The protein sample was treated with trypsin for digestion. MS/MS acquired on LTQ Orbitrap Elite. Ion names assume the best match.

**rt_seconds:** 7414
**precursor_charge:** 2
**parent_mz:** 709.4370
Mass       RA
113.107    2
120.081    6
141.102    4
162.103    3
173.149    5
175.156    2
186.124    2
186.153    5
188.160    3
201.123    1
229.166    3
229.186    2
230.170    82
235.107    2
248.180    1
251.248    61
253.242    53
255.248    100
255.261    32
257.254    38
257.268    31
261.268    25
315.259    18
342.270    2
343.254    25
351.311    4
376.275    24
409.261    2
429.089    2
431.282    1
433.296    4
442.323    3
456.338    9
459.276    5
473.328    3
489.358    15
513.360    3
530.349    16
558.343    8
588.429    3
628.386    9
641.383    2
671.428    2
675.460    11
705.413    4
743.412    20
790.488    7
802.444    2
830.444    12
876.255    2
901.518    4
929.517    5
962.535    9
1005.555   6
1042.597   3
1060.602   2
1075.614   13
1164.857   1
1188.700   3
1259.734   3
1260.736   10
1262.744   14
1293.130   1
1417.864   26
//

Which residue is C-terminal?
Residue: lysine (K).

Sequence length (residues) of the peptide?
The peptide is 9 residues long.

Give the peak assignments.
y(1) at 376.275; y(2) at 489.358; y(3) at 588.429; y(4) at 675.460; y(5) at 790.488; y(7) at 962.535; y(8) at 1075.614; b(1) at 343.254; b(2) at 456.338; b(3) at 513.360; b(4) at 628.386; b(5) at 743.412; b(6) at 830.444; b(7) at 929.517; b(8) at 1042.597; a(1) at 315.259; a(6) at 802.444; a(7) at 901.518; precursor at 1417.864; whole tag at 230.170

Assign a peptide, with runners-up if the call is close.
{"(tmt)-ILGDDSVLK(tmt)": 0.99}

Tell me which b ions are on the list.
b1, b2, b3, b4, b5, b6, b7 and b8.

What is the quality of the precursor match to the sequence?
The theoretical m/z is 709.4370, which gives an error of +0.1 ppm.

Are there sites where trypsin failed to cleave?
No, none.